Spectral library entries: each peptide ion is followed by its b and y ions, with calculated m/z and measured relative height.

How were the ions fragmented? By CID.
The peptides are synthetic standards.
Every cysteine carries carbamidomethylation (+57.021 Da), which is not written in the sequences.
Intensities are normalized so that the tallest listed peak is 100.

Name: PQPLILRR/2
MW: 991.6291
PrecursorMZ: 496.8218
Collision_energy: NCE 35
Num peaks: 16
175.12 17 y1
226.12 36 b2
323.17 2 b3
331.22 3 y2
335.74 2 y5(2+)
384.27 100 y6(2+)
409.77 2 b7(2+)
436.26 4 b4
444.30 14 y3
448.30 9 y7(2+)
549.34 3 b5
557.39 7 y4
662.42 3 b6
670.47 4 y5
767.53 67 y6
818.52 31 b7

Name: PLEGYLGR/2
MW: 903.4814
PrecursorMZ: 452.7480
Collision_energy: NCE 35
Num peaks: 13
175.12 3 y1
211.14 30 b2
232.14 5 y2
340.19 18 b3
345.22 7 y3
397.21 3 b4
404.22 2 y7(2+)
508.29 7 y4
560.27 3 b5
565.31 38 y5
673.36 2 b6
694.35 100 y6
807.44 14 y7

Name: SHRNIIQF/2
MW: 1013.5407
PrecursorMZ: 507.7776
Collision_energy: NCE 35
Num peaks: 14
166.09 2 y1
225.10 4 b2
294.14 10 y2
304.67 4 b5(2+)
361.21 12 b6(2+)
381.20 2 b3
407.23 8 y3
425.24 100 b7(2+)
464.26 2 y7(2+)
495.24 2 b4
608.33 14 b5
721.41 47 b6
790.46 6 y6
849.47 3 b7

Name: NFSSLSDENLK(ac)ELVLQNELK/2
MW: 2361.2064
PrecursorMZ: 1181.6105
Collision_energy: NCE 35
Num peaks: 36
389.24 2 y3
503.28 19 y4
549.27 2 b5
631.34 19 y5
636.30 1 b6
744.43 100 y6
751.33 5 b7
809.90 1 b14(2+)
843.49 40 y7
863.96 1 y14(2+)
880.37 3 b8
907.48 2 y15(2+)
956.58 32 y8
964.02 2 y16(2+)
994.41 4 b9
1007.54 6 y17(2+)
1051.05 13 y18(2+)
1052.02 5 b18(2+)
1085.62 47 y9
1107.50 16 b10
1108.56 10 b19(2+)
1124.59 4 y19(2+)
1255.73 34 y10
1277.60 12 b11
1368.81 11 y11
1406.64 10 b12
1482.85 18 y12
1519.73 13 b13
1611.90 10 y13
1618.80 34 b14
1726.92 10 y14
1731.88 9 b15
1813.95 17 y15
1859.94 8 b16
1927.04 2 y16
1973.98 2 b17

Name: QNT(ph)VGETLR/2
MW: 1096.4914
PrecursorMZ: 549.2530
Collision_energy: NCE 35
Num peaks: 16
175.12 5 y1
243.11 2 b2
288.20 7 y2
389.25 21 y3
424.12 8 b3
428.20 1 y7(2+)
485.22 2 y8(2+)
518.29 12 y4
523.19 8 b4
575.31 100 y5
674.38 14 y6
709.26 2 b6
810.30 2 b7
855.40 3 y7
923.39 1 b8
969.44 1 y8

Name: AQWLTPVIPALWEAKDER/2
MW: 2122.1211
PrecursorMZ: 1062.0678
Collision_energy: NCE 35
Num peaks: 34
304.16 2 y2
386.18 7 b3
419.19 2 y3
499.27 4 b4
547.28 3 y4
600.31 13 b5
607.81 2 y10(2+)
618.32 4 y5
664.35 2 y11(2+)
697.37 3 b6
747.36 4 y6
762.41 20 y13(2+)
796.44 3 b7
812.94 17 y14(2+)
869.48 8 y15(2+)
909.52 12 b8
910.49 7 b16(2+)
933.44 10 y7
962.52 21 y16(2+)
975.01 2 b17(2+)
1006.57 2 b9
1026.55 6 y17(2+)
1046.53 7 y8
1117.56 1 y9
1190.69 2 b11
1214.62 76 y10
1327.70 16 y11
1426.77 2 y12
1505.82 1 b13
1523.82 100 y13
1624.87 19 y14
1737.95 2 y15
1819.97 4 b16
1949.02 1 b17

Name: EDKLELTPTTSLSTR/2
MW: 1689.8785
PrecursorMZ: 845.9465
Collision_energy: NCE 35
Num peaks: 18
373.17 3 b3
476.28 1 y4
486.26 9 b4
563.31 4 y5
615.30 7 b5
664.36 3 y6
723.91 29 y13(2+)
728.38 15 b6
765.41 3 y7
781.43 13 y14(2+)
829.43 24 b7
862.46 100 y8
963.51 60 y9
1076.59 35 y10
1128.58 1 b10
1205.64 32 y11
1318.72 15 y12
1328.69 1 b12